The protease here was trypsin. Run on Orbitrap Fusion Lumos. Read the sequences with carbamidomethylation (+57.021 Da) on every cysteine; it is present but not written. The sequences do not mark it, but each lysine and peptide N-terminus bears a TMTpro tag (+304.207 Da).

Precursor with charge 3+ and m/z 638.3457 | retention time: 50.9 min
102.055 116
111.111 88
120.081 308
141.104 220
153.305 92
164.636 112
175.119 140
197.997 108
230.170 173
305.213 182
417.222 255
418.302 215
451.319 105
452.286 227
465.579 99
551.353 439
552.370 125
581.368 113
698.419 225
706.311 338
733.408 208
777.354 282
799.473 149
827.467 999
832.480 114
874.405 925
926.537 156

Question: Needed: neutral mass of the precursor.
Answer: The calculation (m/z − 1.00728) × 3 returns 1912.015 Da.

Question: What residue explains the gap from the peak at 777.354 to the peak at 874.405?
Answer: Spacing 97.051 -> proline (P), residue mass 97.053.

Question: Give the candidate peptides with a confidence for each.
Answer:
1. FVFEVIPASSDQNR - 99%

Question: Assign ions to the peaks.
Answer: imm. E 102.055, imm. F 120.081, y1 175.119, intact tag 305.213, y3 417.222, b1 452.286, b2 551.353, b3 698.419, y6 706.311, y7 777.354, a4 799.473, b4 827.467, y8 874.405, b5 926.537

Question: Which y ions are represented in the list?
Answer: y1, y3, y6, y7 and y8.

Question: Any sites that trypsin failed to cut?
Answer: It has none.